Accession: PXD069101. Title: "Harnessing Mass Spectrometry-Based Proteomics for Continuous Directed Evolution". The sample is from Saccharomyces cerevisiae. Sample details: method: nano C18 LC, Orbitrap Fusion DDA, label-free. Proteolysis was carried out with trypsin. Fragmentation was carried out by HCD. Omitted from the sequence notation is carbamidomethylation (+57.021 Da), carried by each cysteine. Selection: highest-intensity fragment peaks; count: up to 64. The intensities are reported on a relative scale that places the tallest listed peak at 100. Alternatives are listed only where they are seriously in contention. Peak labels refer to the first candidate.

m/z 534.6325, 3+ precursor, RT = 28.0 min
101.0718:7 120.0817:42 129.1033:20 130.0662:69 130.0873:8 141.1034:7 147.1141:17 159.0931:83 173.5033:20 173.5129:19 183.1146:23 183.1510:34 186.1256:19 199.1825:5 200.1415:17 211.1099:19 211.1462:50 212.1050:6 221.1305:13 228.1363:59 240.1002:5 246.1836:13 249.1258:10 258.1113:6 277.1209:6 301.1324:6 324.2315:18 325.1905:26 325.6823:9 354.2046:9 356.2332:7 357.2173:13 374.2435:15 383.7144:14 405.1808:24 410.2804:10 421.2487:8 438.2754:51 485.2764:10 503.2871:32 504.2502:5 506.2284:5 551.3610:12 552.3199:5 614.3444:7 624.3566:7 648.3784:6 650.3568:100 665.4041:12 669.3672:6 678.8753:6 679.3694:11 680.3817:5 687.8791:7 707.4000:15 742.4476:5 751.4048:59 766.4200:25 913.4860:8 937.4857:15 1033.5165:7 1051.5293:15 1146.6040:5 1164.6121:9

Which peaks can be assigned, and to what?
147.11 y1 +K; 246.18 y2 +V; 374.24 y3 +Q; 503.29 y4 +E; 650.36 y5 +F; 325.68 y5^2+; 751.40 y6 +T; 937.49 y7 +W; 1051.53 y8 +N; 1164.61 y9 +I; 687.88 y11^2+ +PL; 228.14 b2 +IN; 325.19 b3 +P; 438.28 b4 +L; 551.36 b5 +I; 665.40 b6 +N; 129.10 y1-H2O; 130.09 y1-NH3; 356.23 y3-H2O; 357.22 y3-NH3; 485.28 y4-H2O; 1033.52 y8-H2O; 1146.60 y9-H2O; 678.88 y11-H2O^2+; 679.37 y11-NH3^2+; 211.11 b2-NH3; 421.25 b4-NH3; 648.38 b6-NH3; 200.14 a2; 410.28 a4; 183.15 int(PL-CO); 211.15 int(PL); 212.11 int(NP); 221.13 int(TF-CO); 240.10 int(EQ-H2O); 249.13 int(TF); 258.11 int(EQ); 277.12 int(FE); 301.13 int(NW); 324.23 int(PLI); 405.18 int(FEQ); 504.25 int(FEQV); 506.23 int(TFEQ); 624.36 int(PLINW); 101.07 Q immonium; 120.08 F immonium; 159.09 W immonium

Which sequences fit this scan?
INPLINWTFEQVK, 0.99

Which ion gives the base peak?
m/z 650.3568 is labelled y5, which refers to the last 5 residues (FEQVK), charge 1+.

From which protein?
Phosphoadenosine phosphosulfate reductase (MET16, P18408), residues 184 to 196.

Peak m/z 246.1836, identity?
The peak at m/z 246.1836 comes from y2, that is, the last 2 residues (VK), charge 1+.

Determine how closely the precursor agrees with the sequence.
The computed m/z is 534.6277; the error is therefore +8.9 ppm.